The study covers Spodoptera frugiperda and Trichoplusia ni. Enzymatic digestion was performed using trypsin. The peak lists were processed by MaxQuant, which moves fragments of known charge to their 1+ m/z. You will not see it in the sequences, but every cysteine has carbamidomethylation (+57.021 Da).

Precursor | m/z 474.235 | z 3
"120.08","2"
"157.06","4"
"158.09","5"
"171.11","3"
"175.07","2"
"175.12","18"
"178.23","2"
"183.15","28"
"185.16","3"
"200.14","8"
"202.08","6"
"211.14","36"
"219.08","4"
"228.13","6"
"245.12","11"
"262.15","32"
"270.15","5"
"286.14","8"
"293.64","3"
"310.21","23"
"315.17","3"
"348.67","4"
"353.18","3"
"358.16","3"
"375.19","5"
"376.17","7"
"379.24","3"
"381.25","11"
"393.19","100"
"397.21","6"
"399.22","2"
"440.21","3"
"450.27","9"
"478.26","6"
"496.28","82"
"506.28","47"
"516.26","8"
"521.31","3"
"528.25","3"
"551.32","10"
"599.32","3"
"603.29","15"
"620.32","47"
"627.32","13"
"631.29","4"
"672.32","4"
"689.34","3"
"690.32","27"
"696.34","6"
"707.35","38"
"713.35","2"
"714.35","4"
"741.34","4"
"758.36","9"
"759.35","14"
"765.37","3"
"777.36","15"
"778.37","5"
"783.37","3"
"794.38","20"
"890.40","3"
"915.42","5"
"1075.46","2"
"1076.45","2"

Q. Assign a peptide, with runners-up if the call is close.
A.
- PLVADMSSNIMSR: 99%

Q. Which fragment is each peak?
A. 175.12 is y1, 262.15 is y2, 393.19 is y3, 506.28 is y4, 620.32 is y5, 707.35 is y6, 794.38 is y7, 211.14 is b2, 310.21 is b3, 381.25 is b4, 496.28 is b5, 627.32 is b6, 714.35 is b7, 915.42 is b9, 158.09 is y1-NH3, 245.12 is y2-NH3, 376.17 is y3-NH3, 603.29 is y5-NH3, 689.34 is y6-H2O, 690.32 is y6-NH3, 777.36 is y7-NH3, 478.26 is b5-H2O, 696.34 is b7-H2O, 783.37 is b8-H2O, 183.15 is a2, 599.32 is a6, 157.06 is SS-H2O internal, 171.11 is VA internal, 175.07 is SS internal, 200.14 is NI-CO internal, 202.08 is SN internal, 219.08 is MS internal, 228.13 is NI internal, 286.14 is VAD internal, 315.17 is SNI internal, 399.22 is LVAD internal